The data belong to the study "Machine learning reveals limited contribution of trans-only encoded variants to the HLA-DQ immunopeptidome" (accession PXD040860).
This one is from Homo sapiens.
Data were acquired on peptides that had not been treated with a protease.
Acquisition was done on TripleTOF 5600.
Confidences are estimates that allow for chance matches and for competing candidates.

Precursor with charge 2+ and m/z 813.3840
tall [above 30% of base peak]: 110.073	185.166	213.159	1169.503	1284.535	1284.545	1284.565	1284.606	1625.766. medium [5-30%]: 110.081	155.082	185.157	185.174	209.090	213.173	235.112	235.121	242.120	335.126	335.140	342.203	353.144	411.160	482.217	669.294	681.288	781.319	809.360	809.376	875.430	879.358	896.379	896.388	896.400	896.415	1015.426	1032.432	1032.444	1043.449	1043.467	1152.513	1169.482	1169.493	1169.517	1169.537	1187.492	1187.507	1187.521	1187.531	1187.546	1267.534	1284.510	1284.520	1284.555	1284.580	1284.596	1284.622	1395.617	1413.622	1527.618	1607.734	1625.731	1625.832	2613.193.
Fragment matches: 681.288 y(6); 809.360 y(7); 896.388 y(8); 1043.449 y(9); 1187.507 y(11); 1284.565 y(12); 1413.622 y(13); 213.159 b(2); 342.203 b(3); 1187.546 b(11); 235.121 y(2)-H2O; 879.358 y(8)-NH3; 1169.493 y(11)-H2O; 1267.534 y(12)-NH3; 1395.617 y(13)-H2O; 1169.537 b(11)-H2O; 185.166 a(2); 1625.766 precursor; 110.073 H immonium
Peptide candidates:
#1 LVEPGSFSQQNGEHP, 0.99
Mass error: +3.3 ppm
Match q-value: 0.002
Taxon: Homo sapiens
Residues the ladder does not order: L1-V2, G5-S6, Q10-N11, G12-P15